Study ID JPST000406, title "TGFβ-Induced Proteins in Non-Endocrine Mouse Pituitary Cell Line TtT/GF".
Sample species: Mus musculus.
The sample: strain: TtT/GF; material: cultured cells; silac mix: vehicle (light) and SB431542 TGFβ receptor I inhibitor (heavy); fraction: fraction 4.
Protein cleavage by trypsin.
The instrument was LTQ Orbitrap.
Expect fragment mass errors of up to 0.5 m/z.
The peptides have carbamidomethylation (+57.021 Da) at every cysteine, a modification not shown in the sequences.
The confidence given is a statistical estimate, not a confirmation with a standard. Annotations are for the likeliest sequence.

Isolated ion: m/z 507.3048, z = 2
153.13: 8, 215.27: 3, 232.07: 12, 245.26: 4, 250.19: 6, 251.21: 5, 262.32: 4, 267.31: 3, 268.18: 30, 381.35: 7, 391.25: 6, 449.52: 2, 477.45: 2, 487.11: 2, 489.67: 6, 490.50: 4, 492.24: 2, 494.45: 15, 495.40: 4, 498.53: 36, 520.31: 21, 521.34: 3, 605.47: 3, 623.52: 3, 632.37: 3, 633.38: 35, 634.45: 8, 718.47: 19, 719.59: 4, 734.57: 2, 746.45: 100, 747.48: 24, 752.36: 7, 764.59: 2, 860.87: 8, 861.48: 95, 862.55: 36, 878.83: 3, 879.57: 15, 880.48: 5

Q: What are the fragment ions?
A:
153.13: y1
245.26: b2-NH3
250.19: y2-H2O
262.32: b2
268.18: y2
381.35: y3
391.25: b3
494.45: y4
495.40: y4 isotope
498.53: parent-H2O^2+
520.31: b4
521.34: b4 isotope
623.52: y5
633.38: b5
634.45: b5 isotope
718.47: a6
746.45: b6
747.48: b6 isotope
752.36: y6
861.48: b7
862.55: b7 isotope

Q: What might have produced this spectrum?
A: VR[Label:13C(6)]EELIDK[Label:13C(6)]
Estimated probability: 99%

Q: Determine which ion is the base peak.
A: m/z 746.45 is due to b6, that is, the first 6 residues (VREELI), charge 1+.

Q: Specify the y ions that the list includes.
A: y1, y2, y3, y4, y5 and y6.